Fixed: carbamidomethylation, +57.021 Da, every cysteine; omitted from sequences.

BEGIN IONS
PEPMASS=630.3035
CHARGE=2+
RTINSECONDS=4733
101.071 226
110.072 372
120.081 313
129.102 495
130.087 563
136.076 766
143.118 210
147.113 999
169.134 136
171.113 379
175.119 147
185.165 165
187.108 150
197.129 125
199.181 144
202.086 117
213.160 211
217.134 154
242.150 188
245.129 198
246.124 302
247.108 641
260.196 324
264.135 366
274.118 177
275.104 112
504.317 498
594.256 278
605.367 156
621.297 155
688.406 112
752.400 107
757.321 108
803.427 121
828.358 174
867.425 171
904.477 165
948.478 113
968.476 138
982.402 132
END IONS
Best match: QYTDM[Oxidation]TPFIK - 0.99
Molecular formula: C57H86N12O18S; Mass error: +1.6 ppm; Explained intensity: 62%; Organism: Caenorhabditis elegans; Stretches of unproven order: Q1-Y2, P7-F8
Marked peaks:
101.071	a1
120.081	immonium F
129.102	y1-H2O
130.087	y1-NH3
136.076	immonium Y
147.113	y1
217.134	int. PF-CO
245.129	int. PF
260.196	y2
264.135	a2
274.118	b2-H2O
275.104	b2-NH3
504.317	y4
605.367	y5
621.297	precursor-H2O^2
688.406	y6-CH4SO
752.400	y6
803.427	y7-CH4SO
867.425	y7
904.477	y8-CH4SO
968.476	y8
982.402	b8-H2O

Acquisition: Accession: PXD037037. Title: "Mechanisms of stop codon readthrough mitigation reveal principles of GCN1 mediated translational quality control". The study covers Caenorhabditis elegans and Homo sapiens. Digested with trypsin. Setup: Q Exactive HF, HCD.